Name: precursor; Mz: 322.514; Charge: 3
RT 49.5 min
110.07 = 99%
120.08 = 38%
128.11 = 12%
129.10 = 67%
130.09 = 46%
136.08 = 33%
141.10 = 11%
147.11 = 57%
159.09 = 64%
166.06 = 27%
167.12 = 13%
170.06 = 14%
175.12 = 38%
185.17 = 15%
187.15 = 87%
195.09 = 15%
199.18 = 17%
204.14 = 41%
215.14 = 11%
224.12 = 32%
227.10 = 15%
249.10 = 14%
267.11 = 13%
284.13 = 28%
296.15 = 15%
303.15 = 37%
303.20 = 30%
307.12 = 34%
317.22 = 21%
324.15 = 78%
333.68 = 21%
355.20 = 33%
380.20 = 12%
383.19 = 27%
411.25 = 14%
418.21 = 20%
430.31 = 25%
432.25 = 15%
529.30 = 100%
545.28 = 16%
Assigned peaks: y1 147.11; y3 303.20; y5 529.30; y6^2 333.68; y1-18 129.10; y1-17 130.09; y7-17^2 418.21; internal PEG 284.13; internal PEGV 383.19; immonium H 110.07; immonium W 159.09
Proposed peptide: LWHPEGVK
Probability: 99%
PTMs: none
Chemical formula: C46H68N12O11
Theoretical neutral mass: 964.5131 Da
Share of listed intensity explained: 43%
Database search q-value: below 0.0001
Protein match: Phospholipase A-2-activating protein (A0A8R1WKP8)

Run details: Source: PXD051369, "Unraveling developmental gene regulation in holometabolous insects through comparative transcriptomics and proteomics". Derived from Bombyx mori. Experimental condition: material: whole animal; time: egg, freshly laid (white); stage: egg. The protease used was trypsin. Acquired on Orbitrap Exploris 480 with HCD.